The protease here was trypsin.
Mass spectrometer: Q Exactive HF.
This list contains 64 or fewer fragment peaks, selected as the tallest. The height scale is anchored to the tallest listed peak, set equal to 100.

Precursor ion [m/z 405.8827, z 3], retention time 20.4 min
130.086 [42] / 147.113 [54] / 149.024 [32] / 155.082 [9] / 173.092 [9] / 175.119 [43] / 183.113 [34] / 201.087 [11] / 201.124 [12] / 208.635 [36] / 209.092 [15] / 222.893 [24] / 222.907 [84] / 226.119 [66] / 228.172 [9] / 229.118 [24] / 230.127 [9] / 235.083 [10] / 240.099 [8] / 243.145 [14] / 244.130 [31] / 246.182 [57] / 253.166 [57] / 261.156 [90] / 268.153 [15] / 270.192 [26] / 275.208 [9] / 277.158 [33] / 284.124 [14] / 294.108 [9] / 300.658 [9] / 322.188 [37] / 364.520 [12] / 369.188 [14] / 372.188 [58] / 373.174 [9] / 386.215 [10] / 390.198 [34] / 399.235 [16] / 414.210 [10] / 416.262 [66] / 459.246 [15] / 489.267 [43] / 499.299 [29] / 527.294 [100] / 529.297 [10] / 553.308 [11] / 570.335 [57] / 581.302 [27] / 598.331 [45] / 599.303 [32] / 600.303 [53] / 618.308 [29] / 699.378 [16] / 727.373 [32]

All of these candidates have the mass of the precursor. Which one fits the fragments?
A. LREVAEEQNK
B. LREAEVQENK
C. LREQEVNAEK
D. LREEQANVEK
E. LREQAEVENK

It is E, LREQAEVENK. The b and y ions that match come to 5 for A, 5 for B, 4 for C, 5 for D and 10 for E.

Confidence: 99%
Labelled peaks: 130.086: y1-NH3 | 147.113: y1 | 173.092: int AE-CO | 201.087: int AE | 201.124: int EV-CO | 229.118: int EV | 243.145: y2-H2O | 244.130: y2-NH3 | 253.166: b2-NH3 | 261.156: y2 | 270.192: b2 | 372.188: y3-H2O | 373.174: y3-NH3 | 390.198: y3 | 399.235: b3 | 414.210: int REQ | 489.267: y4 | 499.299: a4 | 527.294: b4 | 570.335: a5 | 581.302: b5-NH3 | 598.331: b5 | 600.303: y5-H2O | 618.308: y5 | 699.378: a6 | 727.373: b6